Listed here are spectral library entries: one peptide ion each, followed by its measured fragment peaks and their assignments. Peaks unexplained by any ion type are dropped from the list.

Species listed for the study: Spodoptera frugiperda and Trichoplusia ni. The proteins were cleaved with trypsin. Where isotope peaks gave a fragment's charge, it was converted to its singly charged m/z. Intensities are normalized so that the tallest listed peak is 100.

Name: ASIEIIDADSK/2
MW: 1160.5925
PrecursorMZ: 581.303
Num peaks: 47
129.102 25 y1-H2O
130.086 8 y1-NH3
131.082 22 a2
141.066 9 b2-H2O
147.113 17 y1
159.076 27 b2
173.128 51 SI-CO internal
183.113 9 SI-H2O internal
187.071 8 DA internal
199.180 14 II-CO internal
201.123 23 SI internal
203.066 3 DS internal
215.139 56 IE-CO internal
216.134 16 y2-H2O
225.123 5 IE-H2O internal
227.175 9 II internal
229.118 19 ID internal
234.145 100 y2
243.134 76 IE internal
254.150 80 b3-H2O
272.160 14 b3
300.156 10 IDA internal
302.098 11 DAD internal
312.152 6 SIE-H2O internal
330.164 23 SIE internal
338.207 6 IEI-H2O internal
342.202 9 IID internal
349.171 38 y3
356.217 13 IEI internal
373.208 9 a4
383.191 14 b4-H2O
389.130 9 DADS internal
401.201 36 b4
415.182 19 IDAD internal
420.209 64 y4
471.245 5 EIID internal
496.277 4 b5-H2O
514.288 4 b5
517.224 10 y5-H2O
535.236 79 y5
630.307 6 y6-H2O
648.319 91 y6
743.394 4 y7-H2O
761.403 89 y7
872.435 29 y8-H2O
890.445 80 y8
1003.531 10 y9
Confidence: 0.99

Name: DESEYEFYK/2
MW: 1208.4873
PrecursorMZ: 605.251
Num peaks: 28
120.081 13 imm(F)
129.102 32 y1-H2O
130.086 18 y1-NH3
136.076 45 imm(Y)
147.113 32 y1
217.082 100 a2
245.077 33 b2
249.123 3 EF-CO internal
265.116 9 EY-CO internal
275.103 4 EY-H2O internal
277.118 8 EF internal
292.165 4 y2-H2O
293.113 28 EY internal
310.176 30 y2
314.098 7 b3-H2O
332.108 4 b3
380.145 10 SEY internal
404.145 4 EYE-H2O internal
422.156 5 EYE internal
440.182 12 YEF internal
457.244 25 y3
509.187 11 ESEY internal
568.276 5 y4-H2O
586.288 11 y4
749.350 17 y5
860.378 3 y6-H2O
878.393 3 y6
965.424 19 y7
Confidence: 0.99

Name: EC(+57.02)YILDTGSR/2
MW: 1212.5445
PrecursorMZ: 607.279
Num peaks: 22
133.043 5 imm(C(cam))
136.076 100 imm(Y)
158.092 8 y1-NH3
175.119 35 y1
245.124 4 y2-NH3
249.160 19 YI-CO internal
256.093 18 DTG-H2O internal
262.086 6 a2
272.070 50 b2-H2O
274.102 7 DTG internal
277.154 6 YI internal
290.080 37 b2
319.172 9 y3
403.194 6 y4-NH3
420.221 83 y4
435.134 26 b3-H2O
453.144 9 b3
518.222 5 y5-NH3
535.247 40 y5
648.331 76 y6
761.415 43 y7
924.479 47 y8
Confidence: 0.99

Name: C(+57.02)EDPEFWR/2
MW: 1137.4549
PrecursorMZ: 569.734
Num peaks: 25
120.081 18 imm(F)
133.043 24 a1
158.092 4 y1-NH3
159.092 4 imm(W)
175.119 23 y1
199.107 5 PE-CO internal
227.102 10 PE internal
262.086 30 a2
272.070 3 b2-H2O
290.080 13 b2
334.154 3 FW internal
342.130 2 EDP internal
344.172 5 y2-NH3
361.198 6 y2
374.170 7 PEF internal
387.097 4 b3-H2O
405.107 9 b3
491.240 3 y3-NH3
508.267 18 y3
619.296 4 y4-H2O
637.309 8 y4
717.335 6 y5-NH3
734.362 100 y5
849.388 10 y6
978.430 3 y7
Confidence: 0.99

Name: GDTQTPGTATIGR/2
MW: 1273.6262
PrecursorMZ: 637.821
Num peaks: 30
131.082 2 GT-CO internal
141.066 2 GT-H2O internal
159.077 3 GT internal
173.056 3 b2
175.119 7 y1
189.087 2 DT-CO internal
199.071 3 DT-H2O internal
212.103 9 TQ-H2O internal
217.082 4 DT internal
230.114 15 TQ internal
232.141 5 y2
256.093 7 b3-H2O
274.102 7 b3
313.151 2 TQT-H2O internal
331.162 3 TQT internal
345.224 3 y3
384.151 4 b4-H2O
446.272 4 y4
485.198 3 b5-H2O
486.182 3 b5-NH3
503.208 4 b5
517.311 4 y5
618.358 3 y6
675.378 9 y7
754.422 6 y8-H2O
755.411 4 y8-NH3
772.431 100 y8
855.467 5 y9-H2O
873.479 18 y9
1001.541 2 y10
Confidence: 0.99